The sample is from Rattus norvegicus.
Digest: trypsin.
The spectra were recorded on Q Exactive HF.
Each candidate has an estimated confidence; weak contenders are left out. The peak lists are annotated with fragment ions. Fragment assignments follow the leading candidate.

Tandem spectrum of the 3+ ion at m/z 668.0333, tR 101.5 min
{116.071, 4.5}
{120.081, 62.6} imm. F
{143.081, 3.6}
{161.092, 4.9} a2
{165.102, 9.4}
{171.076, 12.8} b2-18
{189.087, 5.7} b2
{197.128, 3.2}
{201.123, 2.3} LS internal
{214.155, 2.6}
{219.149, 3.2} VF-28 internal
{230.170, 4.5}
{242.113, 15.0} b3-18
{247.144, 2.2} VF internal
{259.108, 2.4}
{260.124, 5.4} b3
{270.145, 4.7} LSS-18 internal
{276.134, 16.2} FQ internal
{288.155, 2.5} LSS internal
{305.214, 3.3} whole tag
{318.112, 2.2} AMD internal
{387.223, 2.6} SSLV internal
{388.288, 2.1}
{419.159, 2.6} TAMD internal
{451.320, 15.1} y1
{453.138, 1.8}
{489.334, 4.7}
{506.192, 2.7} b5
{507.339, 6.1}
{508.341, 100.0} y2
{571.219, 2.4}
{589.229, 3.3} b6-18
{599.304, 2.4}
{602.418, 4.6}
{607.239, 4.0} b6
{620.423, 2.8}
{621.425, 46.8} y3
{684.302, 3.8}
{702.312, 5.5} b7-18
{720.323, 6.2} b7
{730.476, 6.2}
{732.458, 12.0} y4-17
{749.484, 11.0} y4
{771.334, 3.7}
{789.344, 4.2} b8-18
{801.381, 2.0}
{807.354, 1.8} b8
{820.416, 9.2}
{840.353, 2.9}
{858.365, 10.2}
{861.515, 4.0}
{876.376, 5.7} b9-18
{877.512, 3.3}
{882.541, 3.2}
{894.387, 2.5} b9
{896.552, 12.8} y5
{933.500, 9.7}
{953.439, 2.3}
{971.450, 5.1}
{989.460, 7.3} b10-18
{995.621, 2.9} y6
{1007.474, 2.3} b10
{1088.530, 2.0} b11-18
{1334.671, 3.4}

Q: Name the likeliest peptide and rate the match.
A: STAMDTLSSLVFQLGK(tmtpro)
Estimated confidence: 99%
Other contenders: none in contention

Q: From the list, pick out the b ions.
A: b2, b3, b5, b6, b7, b8, b9 and b10.